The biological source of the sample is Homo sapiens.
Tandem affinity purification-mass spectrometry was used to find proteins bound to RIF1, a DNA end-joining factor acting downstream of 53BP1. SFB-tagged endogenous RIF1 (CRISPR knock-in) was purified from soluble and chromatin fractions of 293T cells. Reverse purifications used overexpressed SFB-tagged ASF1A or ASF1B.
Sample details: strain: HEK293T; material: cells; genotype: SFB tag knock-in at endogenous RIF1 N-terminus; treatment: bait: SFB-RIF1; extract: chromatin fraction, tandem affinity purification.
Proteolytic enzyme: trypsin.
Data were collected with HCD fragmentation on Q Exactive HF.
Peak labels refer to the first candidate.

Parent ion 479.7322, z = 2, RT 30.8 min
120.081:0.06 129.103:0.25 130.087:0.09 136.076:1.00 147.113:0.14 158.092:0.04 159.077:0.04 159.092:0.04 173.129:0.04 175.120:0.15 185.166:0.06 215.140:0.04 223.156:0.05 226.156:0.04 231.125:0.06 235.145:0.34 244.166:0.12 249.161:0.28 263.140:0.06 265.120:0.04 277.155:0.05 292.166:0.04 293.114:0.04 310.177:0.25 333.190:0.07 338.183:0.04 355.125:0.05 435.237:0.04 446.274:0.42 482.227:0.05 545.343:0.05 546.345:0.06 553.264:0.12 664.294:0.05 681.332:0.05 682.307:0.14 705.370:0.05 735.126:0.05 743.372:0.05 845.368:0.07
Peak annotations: 147.113 is y1; 310.177 is y2; 482.227 is y4; 553.264 is y5; 682.307 is y6; 845.368 is y7; 277.155 is b2; 129.103 is y1-H2O; 130.087 is y1-NH3; 292.166 is y2-H2O; 664.294 is y6-H2O; 249.161 is a2; 265.120 is int YE-CO; 293.114 is int YE; 136.076 is immonium Y
Leading candidate: LYEAGDYK (0.99)
Mods: none; Monoisotopic mass: 957.4444 Da; Precursor mass error: +5.7 ppm; Intensity explained: 56%; Bond coverage: 6 of 7; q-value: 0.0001; Source protein: Calcineurin-binding protein cabin-1 (CABIN1, Q9Y6J0); Location: 699-706; Organism: Homo sapiens; Precursor neutral mass: 957.450 Da